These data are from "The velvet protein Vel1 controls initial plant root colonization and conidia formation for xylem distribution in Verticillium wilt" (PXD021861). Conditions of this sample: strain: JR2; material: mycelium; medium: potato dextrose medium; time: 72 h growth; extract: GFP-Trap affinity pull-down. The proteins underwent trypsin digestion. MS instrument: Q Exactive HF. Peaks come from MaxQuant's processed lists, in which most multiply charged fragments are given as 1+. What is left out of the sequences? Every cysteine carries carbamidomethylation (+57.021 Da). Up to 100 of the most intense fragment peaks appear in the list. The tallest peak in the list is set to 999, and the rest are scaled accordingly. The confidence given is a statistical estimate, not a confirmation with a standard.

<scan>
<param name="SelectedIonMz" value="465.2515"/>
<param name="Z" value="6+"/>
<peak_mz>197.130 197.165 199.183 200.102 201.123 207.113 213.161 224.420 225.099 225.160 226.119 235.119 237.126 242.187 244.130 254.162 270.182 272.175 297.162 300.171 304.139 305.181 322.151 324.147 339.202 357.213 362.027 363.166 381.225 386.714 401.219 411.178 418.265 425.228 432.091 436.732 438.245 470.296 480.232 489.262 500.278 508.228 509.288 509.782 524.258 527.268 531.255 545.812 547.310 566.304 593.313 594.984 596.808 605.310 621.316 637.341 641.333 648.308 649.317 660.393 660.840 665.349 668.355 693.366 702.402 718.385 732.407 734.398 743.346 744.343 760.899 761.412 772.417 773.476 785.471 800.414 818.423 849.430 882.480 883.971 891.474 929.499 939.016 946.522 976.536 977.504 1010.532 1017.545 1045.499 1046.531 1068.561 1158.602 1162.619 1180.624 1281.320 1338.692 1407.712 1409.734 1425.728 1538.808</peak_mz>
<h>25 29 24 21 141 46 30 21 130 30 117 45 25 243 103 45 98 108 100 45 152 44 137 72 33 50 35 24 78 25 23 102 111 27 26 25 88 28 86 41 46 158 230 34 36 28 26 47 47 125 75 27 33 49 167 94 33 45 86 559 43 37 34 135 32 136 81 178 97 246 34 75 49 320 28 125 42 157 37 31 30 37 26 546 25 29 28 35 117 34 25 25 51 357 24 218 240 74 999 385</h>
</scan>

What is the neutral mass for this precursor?
Evaluating 6 × (m/z − 1.00728) gives 2785.465 Da.

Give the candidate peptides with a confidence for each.
LSAPSHWLLDKLSGTYAPRPSAGPHK, probability 0.99

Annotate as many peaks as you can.
381.23 y_3+
438.25 y_4+
509.29 y_5+
693.37 y_7+
946.52 y_9+
1017.55 y_10+
1180.62 y_11+
641.33 y_12++
1338.69 y_13+
1425.73 y_14+
1538.81 y_15+
891.47 y_17++
201.12 b_2+
593.31 b_6+
929.50 y_9-NH3+
500.28 y_10-H2O++
1162.62 y_11-H2O+
660.84 y_13-H2O++
1407.71 y_14-H2O+
760.90 y_15-H2O++
882.48 y_17-H2O++
939.02 y_18-H2O++
226.12 internal AGP
304.14 internal PSH-H2O
322.15 internal PSH
357.21 internal LDK
411.18 internal SHW
470.30 internal LLDK
508.23 internal PSHW
524.26 internal SHWL
566.30 internal PRPSAG
621.32 internal PSHWL
734.40 internal PSHWLL

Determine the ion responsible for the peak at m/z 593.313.
It is b_6+ at m/z 593.313: the first 6 residues (LSAPSH), charge 1+.

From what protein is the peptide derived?
Myb-like domain-containing protein (VDGE_02544, A0A444RUF7), residues 538 to 563 (shared; other genes: 1).

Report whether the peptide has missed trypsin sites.
1, C-terminal to K11.